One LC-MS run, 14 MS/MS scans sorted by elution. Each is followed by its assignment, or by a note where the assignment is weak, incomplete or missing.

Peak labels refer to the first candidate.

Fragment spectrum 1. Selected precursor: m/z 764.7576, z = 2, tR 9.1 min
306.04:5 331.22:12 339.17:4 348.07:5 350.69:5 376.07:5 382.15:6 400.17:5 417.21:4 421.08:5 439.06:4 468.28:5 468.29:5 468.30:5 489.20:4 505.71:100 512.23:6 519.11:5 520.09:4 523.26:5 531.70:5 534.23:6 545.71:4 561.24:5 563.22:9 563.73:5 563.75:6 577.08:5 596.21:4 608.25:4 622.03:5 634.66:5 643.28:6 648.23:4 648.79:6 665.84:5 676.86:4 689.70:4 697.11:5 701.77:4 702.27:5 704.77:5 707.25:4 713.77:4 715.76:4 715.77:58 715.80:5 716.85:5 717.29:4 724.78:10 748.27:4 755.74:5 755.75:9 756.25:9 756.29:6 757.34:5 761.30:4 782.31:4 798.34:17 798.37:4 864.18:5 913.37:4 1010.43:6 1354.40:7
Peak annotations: 331.22 y2 +RR, 468.28 y3 +H, 798.34 y5 +SY[+79.9663], 913.37 y6 +D, 1010.43 y7 +P, 505.71 y7++, 563.22 y8++ +D, 1354.40 b9, 376.07 a2, 715.77 precursor-H3PO4++, 755.75 precursor-H2O++, 756.25 precursor-NH3++
Putative peptide: Y[+79.9663]C[+57.0215]DPDSY[+79.9663]HRR (0.80) or Y[+79.9663]C[+57.0215]DPDS[+79.9663]YHRR (0.15)
The site of the modification is ambiguous.
Protein: Splicing factor U2AF 65 kDa subunit (U2AF2, P26368) | Organism: Homo sapiens

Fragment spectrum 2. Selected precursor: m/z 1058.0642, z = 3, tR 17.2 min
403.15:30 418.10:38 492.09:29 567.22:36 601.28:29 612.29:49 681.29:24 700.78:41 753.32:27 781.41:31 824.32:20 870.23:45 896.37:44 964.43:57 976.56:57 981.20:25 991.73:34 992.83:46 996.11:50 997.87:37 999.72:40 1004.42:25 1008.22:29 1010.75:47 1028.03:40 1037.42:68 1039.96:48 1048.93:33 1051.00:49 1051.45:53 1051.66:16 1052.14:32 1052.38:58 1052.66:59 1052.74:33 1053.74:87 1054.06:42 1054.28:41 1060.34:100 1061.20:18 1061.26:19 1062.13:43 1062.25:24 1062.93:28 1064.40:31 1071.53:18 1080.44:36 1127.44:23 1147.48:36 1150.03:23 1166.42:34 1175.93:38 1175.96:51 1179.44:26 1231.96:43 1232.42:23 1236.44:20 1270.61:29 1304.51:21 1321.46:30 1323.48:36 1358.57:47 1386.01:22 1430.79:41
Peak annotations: 1064.40 y11, 1231.96 y26++, 403.15 b5, 824.32 b10, 997.87 b21++, 1166.42 y24-NH3++, 1127.44 b13-H2O, 1052.38 precursor-NH3+++
Putative peptide: SGGNSYGSGGASYNPGSHGGY[+79.9663]GGGSGGGSSY[+79.9663]QGK (0.40) or something unlisted (0.60)

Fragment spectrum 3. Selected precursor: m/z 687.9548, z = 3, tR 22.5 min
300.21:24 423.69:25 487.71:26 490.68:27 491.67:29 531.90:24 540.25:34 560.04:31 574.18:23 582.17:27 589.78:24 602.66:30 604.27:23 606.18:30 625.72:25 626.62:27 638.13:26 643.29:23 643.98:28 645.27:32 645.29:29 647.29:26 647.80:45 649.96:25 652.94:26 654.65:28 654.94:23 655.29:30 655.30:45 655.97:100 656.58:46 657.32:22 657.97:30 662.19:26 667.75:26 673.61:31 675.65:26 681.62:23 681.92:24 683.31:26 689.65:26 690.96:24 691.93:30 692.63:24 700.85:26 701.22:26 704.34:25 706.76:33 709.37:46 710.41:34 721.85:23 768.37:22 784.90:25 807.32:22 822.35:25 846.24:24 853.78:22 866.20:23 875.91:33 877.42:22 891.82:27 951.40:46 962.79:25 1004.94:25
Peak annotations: 951.40 y8, 540.25 y9++ +K, 589.78 y10++ +V, 647.29 y11++ +D, 768.37 y13++ +EL, 875.91 y15++ +SQ, 807.32 b15-NH3++, 655.30 precursor-H3PO4+++
Putative peptide: S[+79.9663]GSSQELDVKPSAS[+79.9663]PQER (0.40) or SGS[+79.9663]SQELDVKPSAS[+79.9663]PQER (0.30) or SGSS[+79.9663]QELDVKPSAS[+79.9663]PQER (0.15) or something unlisted (0.15)
The site of the modification is ambiguous.
Protein: Serine/arginine repetitive matrix protein 2 (SRRM2, Q9UQ35) | Organism: Homo sapiens

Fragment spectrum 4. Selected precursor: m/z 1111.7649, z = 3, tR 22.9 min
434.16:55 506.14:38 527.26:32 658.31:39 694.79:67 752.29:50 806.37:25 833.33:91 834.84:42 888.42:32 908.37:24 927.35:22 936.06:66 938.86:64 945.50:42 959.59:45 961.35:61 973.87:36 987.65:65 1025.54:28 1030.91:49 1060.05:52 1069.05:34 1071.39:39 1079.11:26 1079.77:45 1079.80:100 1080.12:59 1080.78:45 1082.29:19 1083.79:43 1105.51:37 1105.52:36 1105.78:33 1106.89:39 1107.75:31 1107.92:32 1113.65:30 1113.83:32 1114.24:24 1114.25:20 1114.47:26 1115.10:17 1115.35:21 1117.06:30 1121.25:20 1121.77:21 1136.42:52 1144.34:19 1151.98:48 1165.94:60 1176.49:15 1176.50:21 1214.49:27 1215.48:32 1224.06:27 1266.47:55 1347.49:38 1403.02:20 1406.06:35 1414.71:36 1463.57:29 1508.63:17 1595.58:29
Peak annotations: 1176.49 y11, 1403.02 y26++, 1214.49 b11, 973.87 b17++, 1107.92 b21++, 1136.42 b22++ +G, 1347.49 b26++, 1215.48 y12-H2O, 1079.11 precursor-H3PO4+++
Putative peptide: GYNHGQGSYSYSNSY[+79.9663]NSPGGGGGSDYNYESK (0.40) or GYNHGQGSYSY[+79.9663]SNSYNSPGGGGGSDYNYESK (0.05) or something unlisted (0.55)
The site of the modification is ambiguous.

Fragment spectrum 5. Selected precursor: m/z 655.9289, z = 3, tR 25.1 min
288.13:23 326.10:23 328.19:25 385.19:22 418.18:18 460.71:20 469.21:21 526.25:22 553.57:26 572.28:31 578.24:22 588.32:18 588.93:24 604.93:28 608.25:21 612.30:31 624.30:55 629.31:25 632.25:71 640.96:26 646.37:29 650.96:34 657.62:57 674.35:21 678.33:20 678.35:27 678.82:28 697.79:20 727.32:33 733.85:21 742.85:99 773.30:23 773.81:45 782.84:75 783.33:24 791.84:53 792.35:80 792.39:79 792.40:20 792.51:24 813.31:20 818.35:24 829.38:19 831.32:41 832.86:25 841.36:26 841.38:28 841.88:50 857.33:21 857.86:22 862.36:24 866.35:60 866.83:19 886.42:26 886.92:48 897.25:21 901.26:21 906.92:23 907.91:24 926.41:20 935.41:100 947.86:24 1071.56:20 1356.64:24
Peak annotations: 588.32 y5, 773.30 y12++, 866.35 y14++ +AD, 947.86 y15++ +Y, 632.25 y15+++, 857.33 y14-H2O++, 288.13 b3-H2O
Putative peptide: AYADSYY[+79.9663]YEDGGMKPR (0.35) or AYADSYYY[+79.9663]EDGGMKPR (0.30) or AYADSY[+79.9663]YYEDGGMKPR (0.25)
The site of the modification is ambiguous.
Protein: Coiled-coil domain-containing protein 50 (CCDC50, Q8IVM0) | Organism: Homo sapiens

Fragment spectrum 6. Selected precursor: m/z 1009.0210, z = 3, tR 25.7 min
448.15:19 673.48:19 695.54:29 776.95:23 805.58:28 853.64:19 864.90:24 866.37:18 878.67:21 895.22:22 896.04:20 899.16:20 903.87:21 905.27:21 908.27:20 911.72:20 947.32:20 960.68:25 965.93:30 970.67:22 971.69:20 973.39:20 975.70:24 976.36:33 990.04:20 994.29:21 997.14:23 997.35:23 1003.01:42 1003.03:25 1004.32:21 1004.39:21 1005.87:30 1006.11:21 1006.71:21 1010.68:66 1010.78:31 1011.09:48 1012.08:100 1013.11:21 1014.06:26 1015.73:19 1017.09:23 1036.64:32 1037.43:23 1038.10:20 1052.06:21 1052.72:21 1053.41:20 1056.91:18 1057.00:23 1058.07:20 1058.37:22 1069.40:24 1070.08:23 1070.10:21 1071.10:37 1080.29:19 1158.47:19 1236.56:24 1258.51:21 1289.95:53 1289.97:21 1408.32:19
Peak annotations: 1058.37 y16++, 448.15 b4, 976.36 precursor-H3PO4+++, 1003.01 precursor-H2O+++
Putative peptide: EGM[+15.9949]NPSYDEY[+79.9663]ADSDEDQHDAY[+79.9663]LER (0.30) or EGM[+15.9949]NPSYDEYADS[+79.9663]DEDQHDAY[+79.9663]LER (0.10) or EGM[+15.9949]NPSYDEY[+79.9663]ADS[+79.9663]DEDQHDAYLER (0.10) or something unlisted (0.50)
The site of the modification is ambiguous.

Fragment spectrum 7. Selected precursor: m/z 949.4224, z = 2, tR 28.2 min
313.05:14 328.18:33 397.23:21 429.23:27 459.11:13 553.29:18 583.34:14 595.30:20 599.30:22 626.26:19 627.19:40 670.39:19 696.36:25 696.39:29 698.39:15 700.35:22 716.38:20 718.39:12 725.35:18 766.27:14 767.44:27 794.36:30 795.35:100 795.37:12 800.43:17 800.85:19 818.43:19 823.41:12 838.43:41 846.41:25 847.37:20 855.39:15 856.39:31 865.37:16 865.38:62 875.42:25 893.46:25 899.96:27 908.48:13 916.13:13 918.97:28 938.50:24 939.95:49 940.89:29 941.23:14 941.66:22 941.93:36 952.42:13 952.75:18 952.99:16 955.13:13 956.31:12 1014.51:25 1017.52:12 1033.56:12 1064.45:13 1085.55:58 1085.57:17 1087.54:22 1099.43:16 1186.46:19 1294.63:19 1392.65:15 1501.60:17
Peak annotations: nothing assigned
Putative peptide: unidentified

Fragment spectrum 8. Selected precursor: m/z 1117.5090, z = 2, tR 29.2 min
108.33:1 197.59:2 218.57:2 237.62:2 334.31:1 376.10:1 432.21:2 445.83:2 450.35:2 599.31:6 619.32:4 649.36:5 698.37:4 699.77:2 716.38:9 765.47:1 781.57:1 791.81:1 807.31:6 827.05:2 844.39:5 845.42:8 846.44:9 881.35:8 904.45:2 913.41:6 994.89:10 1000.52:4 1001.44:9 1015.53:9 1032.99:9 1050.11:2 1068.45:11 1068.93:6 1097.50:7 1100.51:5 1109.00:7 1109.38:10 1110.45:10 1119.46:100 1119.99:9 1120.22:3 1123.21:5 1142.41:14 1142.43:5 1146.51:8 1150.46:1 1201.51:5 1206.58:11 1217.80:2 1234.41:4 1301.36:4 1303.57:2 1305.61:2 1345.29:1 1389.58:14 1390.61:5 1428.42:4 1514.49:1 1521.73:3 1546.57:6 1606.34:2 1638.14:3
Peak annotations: 649.36 y6, 913.41 y8 +PS[+79.9663], 1201.51 y11 +SNS, 1389.58 y13 +ST, 716.38 b7, 845.42 b8 +E, 599.31 b6-H2O, 698.37 b7-H2O, 1109.00 precursor-NH3++
Putative peptide: VSITSEVESTSNSPS[+79.9663]SSSLQK (0.40) or VSITSEVESTSNSPSSSS[+79.9663]LQK (0.20) or VSITSEVESTSNSPSSS[+79.9663]SLQK (0.15) or VSITSEVESTSNSPSS[+79.9663]SSLQK (0.10) or something unlisted (0.15)
The site of the modification is ambiguous.

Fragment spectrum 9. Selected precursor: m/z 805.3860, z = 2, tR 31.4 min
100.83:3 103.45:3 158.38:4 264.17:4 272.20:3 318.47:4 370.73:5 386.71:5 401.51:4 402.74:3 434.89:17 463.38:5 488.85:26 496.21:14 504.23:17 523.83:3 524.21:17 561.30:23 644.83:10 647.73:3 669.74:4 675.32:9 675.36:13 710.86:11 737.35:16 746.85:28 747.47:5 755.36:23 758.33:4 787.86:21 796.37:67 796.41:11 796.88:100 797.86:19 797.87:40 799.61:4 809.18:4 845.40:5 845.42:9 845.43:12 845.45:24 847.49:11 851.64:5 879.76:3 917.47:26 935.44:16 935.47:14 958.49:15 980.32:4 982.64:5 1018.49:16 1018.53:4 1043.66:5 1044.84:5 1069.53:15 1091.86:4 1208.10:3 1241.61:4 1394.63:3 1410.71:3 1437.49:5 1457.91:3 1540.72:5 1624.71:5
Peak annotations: 675.32 y5, 845.42 y7 +AV, 958.49 y8 +L, 524.21 b4, 935.47 b8, 1069.53 y9-NH3, 1018.49 b9-H2O, 796.37 precursor-H2O++, 796.88 precursor-NH3++
Putative peptide: EEQHQLAVTAY[+79.9663]LK (0.90)
Matched intensity: 33% | Bonds covered: 4 of 12 | Protein: Eukaryotic translation initiation factor 3 subunit A (EIF3A, Q14152) | Organism: Homo sapiens | Residues the ladder does not order: E1-H4, A7-V8, T9-K13

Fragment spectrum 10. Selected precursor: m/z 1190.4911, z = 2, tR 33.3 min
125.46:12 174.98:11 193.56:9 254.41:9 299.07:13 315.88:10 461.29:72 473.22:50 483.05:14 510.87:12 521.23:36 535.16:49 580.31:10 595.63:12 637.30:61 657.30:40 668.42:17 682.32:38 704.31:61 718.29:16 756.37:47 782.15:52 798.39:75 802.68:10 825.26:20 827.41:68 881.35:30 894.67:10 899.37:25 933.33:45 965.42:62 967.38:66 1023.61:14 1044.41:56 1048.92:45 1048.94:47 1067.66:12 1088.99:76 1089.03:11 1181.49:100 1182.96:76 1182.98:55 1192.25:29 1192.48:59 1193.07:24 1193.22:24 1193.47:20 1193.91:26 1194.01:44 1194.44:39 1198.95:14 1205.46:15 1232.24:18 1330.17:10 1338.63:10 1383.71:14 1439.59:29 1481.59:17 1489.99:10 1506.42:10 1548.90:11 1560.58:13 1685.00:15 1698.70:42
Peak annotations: 657.30 y6, 827.41 y8 +LG, 1481.59 y13, 1698.70 y15 +GC[+57.0215], 682.32 b6, 899.37 b8 +GC[+57.0215], 881.35 b8-H2O, 1181.49 precursor-H2O++
Putative peptide: GNLYSFGC[+57.0215]PEY[+79.9663]GQLGHNSDGK (0.60) or something unlisted (0.40)

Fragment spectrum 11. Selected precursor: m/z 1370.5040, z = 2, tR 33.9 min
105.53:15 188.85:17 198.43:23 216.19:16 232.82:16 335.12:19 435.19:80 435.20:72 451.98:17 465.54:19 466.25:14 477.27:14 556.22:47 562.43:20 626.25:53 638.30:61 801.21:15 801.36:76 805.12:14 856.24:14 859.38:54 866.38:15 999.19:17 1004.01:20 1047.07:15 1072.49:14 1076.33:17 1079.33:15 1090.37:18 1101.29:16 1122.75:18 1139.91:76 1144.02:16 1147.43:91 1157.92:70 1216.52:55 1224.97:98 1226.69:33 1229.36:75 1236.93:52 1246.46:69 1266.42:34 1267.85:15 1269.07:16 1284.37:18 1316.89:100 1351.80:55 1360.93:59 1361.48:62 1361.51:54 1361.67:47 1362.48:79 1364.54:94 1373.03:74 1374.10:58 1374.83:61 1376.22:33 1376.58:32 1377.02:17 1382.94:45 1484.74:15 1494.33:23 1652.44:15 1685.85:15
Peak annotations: 638.30 y6, 801.36 y7 +Y, 1364.54 y13, 626.25 b7, 1361.48 precursor-H2O++
Putative peptide: GAYGGGYGGYDDY[+79.9663]GGYNDGYGFGSDR (0.25) or GAYGGGYGGY[+79.9663]DDYGGYNDGYGFGSDR (0.20) or GAYGGGY[+79.9663]GGYDDYGGYNDGYGFGSDR (0.10) or something unlisted (0.45)
The site of the modification is ambiguous.

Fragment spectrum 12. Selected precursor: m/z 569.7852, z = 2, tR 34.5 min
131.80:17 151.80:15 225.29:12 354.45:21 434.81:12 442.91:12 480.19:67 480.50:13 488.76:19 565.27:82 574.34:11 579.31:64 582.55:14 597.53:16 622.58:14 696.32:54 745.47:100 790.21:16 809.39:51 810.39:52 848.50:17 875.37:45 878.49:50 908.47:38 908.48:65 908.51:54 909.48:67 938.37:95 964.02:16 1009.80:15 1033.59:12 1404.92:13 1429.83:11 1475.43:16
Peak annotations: 565.27 y4, 696.32 y5 +M, 809.39 y6 +L, 908.47 y7 +V, 810.39 y6 isotope
Putative peptide: TEVLMENFR (0.90)
Matched intensity: 24% | Bonds covered: 4 of 8 | Protein: RuvB-like 1 (RUVBL1, Q9Y265) | Organism: Homo sapiens | Residues the ladder does not order: T1-E2, E6-R9

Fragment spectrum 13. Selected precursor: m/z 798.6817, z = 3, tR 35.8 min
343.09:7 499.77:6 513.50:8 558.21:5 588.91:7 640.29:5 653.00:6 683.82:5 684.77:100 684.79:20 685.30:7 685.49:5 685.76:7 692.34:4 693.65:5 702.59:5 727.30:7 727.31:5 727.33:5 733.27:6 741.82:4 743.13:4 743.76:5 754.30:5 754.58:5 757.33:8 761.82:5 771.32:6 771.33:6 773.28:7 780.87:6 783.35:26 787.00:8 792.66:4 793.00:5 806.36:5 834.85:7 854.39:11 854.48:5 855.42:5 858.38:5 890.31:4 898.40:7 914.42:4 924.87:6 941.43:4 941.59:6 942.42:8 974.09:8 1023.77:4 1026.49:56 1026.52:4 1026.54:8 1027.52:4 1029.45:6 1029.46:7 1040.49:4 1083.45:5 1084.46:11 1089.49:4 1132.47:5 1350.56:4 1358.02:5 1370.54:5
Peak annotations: 783.35 y7, 854.39 y8 +A, 941.43 y9 +S, 684.77 y12++ +PY[+79.9663]S, 924.87 y16++, 1083.45 y19++ +FVA, 1026.49 b9, 727.31 b12++ +PY[+79.9663]S, 834.85 b15++ +SAG, 1132.47 y20-NH3++, 761.82 b13-H2O++, 793.00 precursor-NH3+++
Putative peptide: IDFVAHDDIPY[+79.9663]SSAGSDDVYK (0.85) or something unlisted (0.15)
Matched intensity: 43% | Bonds covered: 7 of 20 | Residues the ladder does not order: I1-D2, F3-A5, H6-I9, P10-S12, S16-K21

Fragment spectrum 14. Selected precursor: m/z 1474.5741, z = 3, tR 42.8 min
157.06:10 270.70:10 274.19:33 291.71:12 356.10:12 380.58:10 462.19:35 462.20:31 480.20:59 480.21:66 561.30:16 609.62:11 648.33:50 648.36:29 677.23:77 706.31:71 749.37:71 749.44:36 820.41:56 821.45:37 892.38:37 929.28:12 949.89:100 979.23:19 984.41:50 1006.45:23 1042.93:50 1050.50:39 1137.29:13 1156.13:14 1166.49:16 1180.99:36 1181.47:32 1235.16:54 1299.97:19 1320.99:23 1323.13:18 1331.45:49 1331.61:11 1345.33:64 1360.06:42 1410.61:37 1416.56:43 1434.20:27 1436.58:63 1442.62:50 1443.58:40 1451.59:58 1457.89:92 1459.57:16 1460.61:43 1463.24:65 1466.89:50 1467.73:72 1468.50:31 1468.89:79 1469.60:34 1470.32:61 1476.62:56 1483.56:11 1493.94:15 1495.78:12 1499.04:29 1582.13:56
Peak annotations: 561.30 y5, 648.33 y6 +S, 749.37 y7 +T, 820.41 y8 +A, 480.20 b4, 1181.47 b10, 462.20 b4-H2O, 1468.89 precursor-NH3+++
Putative peptide: TQSYPTDWSDDESNNPFSSTDANGDS[+79.9663]NPFDDDATSGTEVR (0.20) or TQSYPTDWSDDES[+79.9663]NNPFSSTDANGDSNPFDDDATSGTEVR (0.10) or TQSYPTDWS[+79.9663]DDESNNPFSSTDANGDSNPFDDDATSGTEVR (0.10) or something unlisted (0.60)
The site of the modification is ambiguous.

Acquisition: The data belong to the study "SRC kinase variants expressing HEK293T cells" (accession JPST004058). Species of origin: Homo sapiens. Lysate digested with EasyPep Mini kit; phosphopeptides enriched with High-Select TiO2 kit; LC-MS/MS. Sample details: strain: HEK293T; material: cell lysate; extract: TiO2 phosphopeptide enrichment. Digest: trypsin.